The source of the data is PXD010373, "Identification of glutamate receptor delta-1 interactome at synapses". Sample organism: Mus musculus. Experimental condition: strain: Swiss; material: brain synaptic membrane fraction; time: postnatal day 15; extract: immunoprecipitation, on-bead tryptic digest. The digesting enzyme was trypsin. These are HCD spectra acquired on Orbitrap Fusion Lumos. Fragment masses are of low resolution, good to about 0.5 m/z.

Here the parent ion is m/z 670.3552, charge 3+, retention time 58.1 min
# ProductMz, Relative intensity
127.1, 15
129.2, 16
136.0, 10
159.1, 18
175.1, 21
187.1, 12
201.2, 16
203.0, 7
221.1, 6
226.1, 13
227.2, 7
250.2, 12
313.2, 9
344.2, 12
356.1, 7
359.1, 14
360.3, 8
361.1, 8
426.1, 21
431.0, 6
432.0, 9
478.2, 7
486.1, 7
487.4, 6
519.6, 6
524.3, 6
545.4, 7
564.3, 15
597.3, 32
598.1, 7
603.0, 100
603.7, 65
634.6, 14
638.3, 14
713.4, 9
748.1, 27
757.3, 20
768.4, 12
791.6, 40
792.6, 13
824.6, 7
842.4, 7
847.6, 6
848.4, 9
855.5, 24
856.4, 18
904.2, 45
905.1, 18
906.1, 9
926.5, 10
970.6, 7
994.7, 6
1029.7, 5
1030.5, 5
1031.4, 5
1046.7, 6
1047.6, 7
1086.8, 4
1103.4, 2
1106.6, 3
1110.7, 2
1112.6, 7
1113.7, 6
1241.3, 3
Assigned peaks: 175.1 y1, 359.1 y3, 713.4 y6, 842.4 y7, 970.6 y8, 486.1 y8++, 634.6 y11++, 748.1 y13++, 791.6 y14++, 904.2 y16++, 603.0 y16+++, 203.0 b2, 597.3 y16-H2O+++, 855.5 y15++ or b8
Interpretation: AMPQSPENIAKEIQIPSR
Confidence: 99%
Theoretical neutral mass: 2008.0412 Da
Precursor error: +1.3 ppm
Protein: Intermembrane lipid transfer protein VPS13C (Vps13c, Q8BX70)